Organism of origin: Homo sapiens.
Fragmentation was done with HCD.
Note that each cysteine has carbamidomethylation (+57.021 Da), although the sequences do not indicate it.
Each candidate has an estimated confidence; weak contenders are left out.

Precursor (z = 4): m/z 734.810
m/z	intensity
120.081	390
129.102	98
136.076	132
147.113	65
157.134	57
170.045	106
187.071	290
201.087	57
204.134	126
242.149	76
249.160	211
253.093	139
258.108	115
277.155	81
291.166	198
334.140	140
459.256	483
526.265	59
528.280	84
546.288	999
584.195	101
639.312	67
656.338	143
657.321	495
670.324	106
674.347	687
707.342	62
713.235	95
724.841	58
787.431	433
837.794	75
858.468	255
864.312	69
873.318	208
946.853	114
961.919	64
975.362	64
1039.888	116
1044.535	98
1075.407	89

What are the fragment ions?
F immonium 120.08, y1-H2O 129.10, y1 147.11, internal GE 187.07, internal EA 201.09, y2 204.13, internal LQ 242.15, b2 253.09, internal GEA 258.11, y3 291.17, internal FGE 334.14, y5 459.26, y6-H2O 528.28, y6 546.29, b5 584.20, y7-H2O 656.34, y7-NH3 657.32, y7 674.35, b6 713.24, y8 787.43, b14^2 837.79, y9 858.47, b15-H2O^2 864.31, b15^2 873.32, b16^2 946.85, b17^2 975.36, b18^2 1039.89, y11 1044.54, b19^2 1075.41

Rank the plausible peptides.
DHSEDEKETDEDDEAFGEALQSPASGK, probability 99%